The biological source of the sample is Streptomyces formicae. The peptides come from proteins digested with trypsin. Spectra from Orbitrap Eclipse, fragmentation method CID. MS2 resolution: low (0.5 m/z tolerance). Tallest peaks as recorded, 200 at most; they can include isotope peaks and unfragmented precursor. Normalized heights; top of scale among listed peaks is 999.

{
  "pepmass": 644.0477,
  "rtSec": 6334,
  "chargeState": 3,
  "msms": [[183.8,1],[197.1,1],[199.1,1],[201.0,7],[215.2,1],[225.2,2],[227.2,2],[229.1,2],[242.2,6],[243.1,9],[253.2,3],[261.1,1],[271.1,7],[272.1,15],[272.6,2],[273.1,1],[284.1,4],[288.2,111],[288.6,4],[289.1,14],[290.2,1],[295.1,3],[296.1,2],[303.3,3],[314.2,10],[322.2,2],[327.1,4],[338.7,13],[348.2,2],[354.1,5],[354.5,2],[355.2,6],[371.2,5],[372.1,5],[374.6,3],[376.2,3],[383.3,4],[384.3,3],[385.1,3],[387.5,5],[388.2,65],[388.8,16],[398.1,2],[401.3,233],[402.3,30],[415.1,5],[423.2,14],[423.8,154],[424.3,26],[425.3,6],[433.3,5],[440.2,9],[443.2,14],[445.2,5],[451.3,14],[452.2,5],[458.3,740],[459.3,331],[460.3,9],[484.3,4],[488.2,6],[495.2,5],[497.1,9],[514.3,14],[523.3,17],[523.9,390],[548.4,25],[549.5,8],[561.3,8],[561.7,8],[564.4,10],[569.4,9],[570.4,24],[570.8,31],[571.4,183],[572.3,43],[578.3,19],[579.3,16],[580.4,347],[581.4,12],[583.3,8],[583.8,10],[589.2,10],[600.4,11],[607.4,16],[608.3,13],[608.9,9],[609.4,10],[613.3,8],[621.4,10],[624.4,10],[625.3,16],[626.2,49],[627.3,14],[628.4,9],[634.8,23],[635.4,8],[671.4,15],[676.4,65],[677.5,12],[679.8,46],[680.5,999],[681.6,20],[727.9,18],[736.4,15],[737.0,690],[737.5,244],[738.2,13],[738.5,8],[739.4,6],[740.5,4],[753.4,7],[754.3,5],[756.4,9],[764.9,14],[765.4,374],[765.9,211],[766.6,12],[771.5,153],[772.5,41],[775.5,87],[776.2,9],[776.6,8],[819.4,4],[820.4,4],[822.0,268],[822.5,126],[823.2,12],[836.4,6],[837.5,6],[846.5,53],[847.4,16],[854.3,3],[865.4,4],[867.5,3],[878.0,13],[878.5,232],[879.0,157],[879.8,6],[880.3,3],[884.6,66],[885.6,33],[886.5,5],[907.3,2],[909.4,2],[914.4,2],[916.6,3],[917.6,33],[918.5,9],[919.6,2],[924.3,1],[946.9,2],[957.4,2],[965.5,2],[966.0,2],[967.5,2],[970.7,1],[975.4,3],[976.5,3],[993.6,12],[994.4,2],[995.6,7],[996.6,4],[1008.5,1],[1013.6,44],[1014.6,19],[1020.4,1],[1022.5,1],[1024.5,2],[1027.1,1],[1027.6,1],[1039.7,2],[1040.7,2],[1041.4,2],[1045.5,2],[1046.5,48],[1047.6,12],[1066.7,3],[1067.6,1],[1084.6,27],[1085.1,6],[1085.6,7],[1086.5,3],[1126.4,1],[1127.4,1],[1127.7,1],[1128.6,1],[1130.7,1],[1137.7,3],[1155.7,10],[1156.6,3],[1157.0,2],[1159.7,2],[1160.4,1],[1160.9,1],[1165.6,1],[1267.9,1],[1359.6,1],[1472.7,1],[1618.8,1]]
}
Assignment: [TMTpro]-ATAGAVAAELEALGLIR [0.99]
Modifications: a TMTpro tag on the N-terminus
Chemical formula: C79[13C]7H149N21[15N]2O26
Mass error: -0.4 ppm
Share of listed intensity explained: 72%
Bond coverage: 12 of 16
Peak identities: y2 = 288.2, b6++ = 388.2, y3 = 401.3, y3 13C = 402.3, b7++ = 423.8, y4 = 458.3, b9++ = 523.9, b3 = 548.4, b3 13C = 549.5, y5 = 571.4, y5 13C = 572.3, b10++ = 580.4, b5 = 676.4, b5 13C = 677.5, b12++ = 680.5, b13++ = 737.0, b14++ = 765.4, y7 = 771.5, y7 13C = 772.5, b6 = 775.5, b15++ = 822.0, b7 = 846.5, b7 13C = 847.4, b16++ = 878.5, y8 = 884.6, y8 13C = 885.6, b8 = 917.6, b8 13C = 918.5, y9 = 1013.6, y9 13C = 1014.6, b9 = 1046.5, b9 13C = 1047.6, y10 = 1084.6